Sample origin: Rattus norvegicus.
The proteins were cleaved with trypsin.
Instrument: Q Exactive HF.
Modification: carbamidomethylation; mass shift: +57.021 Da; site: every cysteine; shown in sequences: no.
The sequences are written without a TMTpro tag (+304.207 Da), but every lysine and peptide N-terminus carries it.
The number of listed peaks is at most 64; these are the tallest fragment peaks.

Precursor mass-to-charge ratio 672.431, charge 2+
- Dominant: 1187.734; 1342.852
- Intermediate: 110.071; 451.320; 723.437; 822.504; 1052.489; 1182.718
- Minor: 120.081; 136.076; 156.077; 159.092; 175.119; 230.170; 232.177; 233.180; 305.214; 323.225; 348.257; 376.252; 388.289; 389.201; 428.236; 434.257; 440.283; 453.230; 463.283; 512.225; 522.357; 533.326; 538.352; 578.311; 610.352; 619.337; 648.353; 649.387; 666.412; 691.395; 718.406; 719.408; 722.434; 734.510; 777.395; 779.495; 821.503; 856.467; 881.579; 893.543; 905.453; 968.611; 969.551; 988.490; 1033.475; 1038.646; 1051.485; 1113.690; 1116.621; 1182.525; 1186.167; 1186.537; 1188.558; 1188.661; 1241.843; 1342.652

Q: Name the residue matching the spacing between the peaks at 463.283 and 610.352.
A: Peak-to-peak difference 147.069; matches phenylalanine (F), residue mass 147.068.

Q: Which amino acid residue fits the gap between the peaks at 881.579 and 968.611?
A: Gap of 87.032 observed, consistent with residue mass 87.032 for serine (S).

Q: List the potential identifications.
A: ASFLVAK - high, 99%

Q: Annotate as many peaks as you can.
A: 451.320 is y1 +K, 522.357 is y2 +A, 734.510 is y4 +LV, 881.579 is y5 +F, 968.611 is y6 +S, 376.252 is b1 +A, 463.283 is b2 +S, 610.352 is b3 +F, 723.437 is b4 +L, 822.504 is b5 +V, 893.543 is b6 +A, 348.257 is a1, 120.081 is Imm-F, 305.214 is intact tag